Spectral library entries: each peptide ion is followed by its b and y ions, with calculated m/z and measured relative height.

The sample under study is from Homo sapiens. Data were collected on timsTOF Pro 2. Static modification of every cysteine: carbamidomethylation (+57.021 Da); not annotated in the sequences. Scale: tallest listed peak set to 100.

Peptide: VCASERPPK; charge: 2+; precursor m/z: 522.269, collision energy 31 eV
497.319:61 = y4
626.362:19 = y5
713.394:76 = y6
784.431:100 = y7
800.372:60 = b7
897.425:35 = b8
944.462:30 = y8

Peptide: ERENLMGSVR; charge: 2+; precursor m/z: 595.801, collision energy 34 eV
418.241:43 = y4
529.237:85 = b4
549.281:73 = y5
662.365:96 = y6
830.383:100 = b7
905.451:65 = y8
917.415:29 = b8
1016.483:51 = b9

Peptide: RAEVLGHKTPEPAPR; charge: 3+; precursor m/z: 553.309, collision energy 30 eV
272.172:33 = y2
357.188:43 = b3
440.262:48 = y4
446.262:45 = b8++
496.785:47 = b9++
569.304:28 = y5
569.341:25 = b5
609.833:29 = b11++
626.362:31 = b6
666.357:100 = y6
763.421:50 = b7
767.405:43 = y7
891.516:53 = b8
895.500:10 = y8

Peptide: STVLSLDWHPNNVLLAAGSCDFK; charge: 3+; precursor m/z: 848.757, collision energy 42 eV
288.155:21 = b3
294.181:23 = y2
401.239:26 = b4
569.239:27 = y4
656.271:59 = y5
713.292:20 = y6
716.383:25 = b7
732.367:26 = b13++
784.329:60 = y7
788.910:35 = b14++
821.904:45 = y15++
845.452:34 = b15++
855.367:31 = y8
880.970:36 = b16++
914.944:62 = y16++
968.451:32 = y9
972.457:36 = y17++
1028.999:31 = y18++
1039.521:24 = b9
1072.515:100 = y19++
1081.535:17 = y10
1129.057:24 = y20++
1178.591:10 = y21++
1250.616:11 = b11
1364.659:9 = b12
1463.728:16 = b13
1505.742:28 = y14
1576.812:5 = b14

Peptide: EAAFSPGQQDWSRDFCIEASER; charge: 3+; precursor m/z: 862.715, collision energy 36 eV
272.124:76 = b3
391.194:57 = y3
419.193:77 = b4
506.225:41 = b5
506.232:40 = y8++
704.357:28 = y6
778.352:48 = y12++
864.388:53 = y7
963.924:51 = y15++
1031.443:64 = b10
1040.961:40 = y17++
1084.477:100 = y18++
1158.011:62 = y19++
1193.530:61 = y20++

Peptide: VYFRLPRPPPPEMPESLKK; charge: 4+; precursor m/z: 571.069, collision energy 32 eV
351.213:38 = y6++
466.777:40 = b7++
515.303:40 = b8++
679.393:19 = b5
701.419:53 = y6
725.404:100 = b12++
790.924:34 = b13++
832.460:30 = y7
961.502:29 = y8
1058.555:21 = y9

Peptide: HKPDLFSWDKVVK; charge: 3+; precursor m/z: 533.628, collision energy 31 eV
266.161:59 = b2
413.216:53 = b7++
473.345:71 = y4
478.241:44 = b4
561.321:62 = y9++
588.372:74 = y5
591.325:73 = b5
627.817:79 = b10++
677.351:70 = b11++
726.885:100 = b12++
774.451:86 = y6
825.425:54 = b7
861.483:65 = y7
1008.551:51 = y8

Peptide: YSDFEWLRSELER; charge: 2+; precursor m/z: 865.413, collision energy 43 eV
366.130:41 = b3
417.246:48 = y3
546.288:66 = y4
633.320:30 = y5
642.241:100 = b5
789.421:39 = y6
828.320:50 = b6
941.404:41 = b7
1088.585:13 = y8
1313.580:17 = b10
1555.706:22 = b12

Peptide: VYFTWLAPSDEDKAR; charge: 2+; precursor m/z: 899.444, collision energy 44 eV
263.139:91 = b2
374.251:50 = y3
410.207:58 = b3
511.255:48 = b4
618.321:63 = y5
697.334:41 = b5
810.419:52 = b6
820.380:76 = y7
881.456:50 = b7
917.432:100 = y8
988.469:40 = y9
1101.553:59 = y10
1287.633:35 = y11
1388.680:7 = y12

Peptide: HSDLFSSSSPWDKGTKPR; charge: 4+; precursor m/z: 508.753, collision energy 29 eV
272.172:35 = y2
340.125:52 = b3
453.209:66 = b4
494.272:58 = y8++
542.799:49 = y9++
558.336:28 = y5
586.315:52 = y10++
600.278:39 = b5
629.831:86 = y11++
673.347:100 = y12++
686.431:40 = y6
687.310:10 = b6
716.863:50 = y13++
774.342:36 = b7
801.458:53 = y7
861.374:39 = b8
948.406:35 = b9
987.537:23 = y8
1084.590:30 = y9
1171.622:32 = y10

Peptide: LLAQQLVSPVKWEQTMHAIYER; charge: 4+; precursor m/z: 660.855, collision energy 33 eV
467.225:84 = y3
554.330:25 = b5
651.346:50 = y5
732.340:100 = y11++
766.482:39 = b7
788.405:40 = y6
796.388:71 = y12++
894.448:55 = y14++
937.965:60 = y15++
987.499:54 = y16++
1044.041:52 = y17++
1148.552:50 = y9
1233.646:48 = b21++

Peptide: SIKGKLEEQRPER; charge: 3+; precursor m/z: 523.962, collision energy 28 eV
343.191:37 = y5++
386.240:6 = b4
401.214:14 = y3
407.712:55 = y6++
472.233:25 = y7++
528.775:26 = y8++
592.823:40 = y9++
621.333:100 = y10++
627.419:19 = b6
685.374:88 = y5
685.381:74 = y11++
698.383:27 = b12++
756.461:11 = b7
885.504:28 = b8
943.459:4 = y7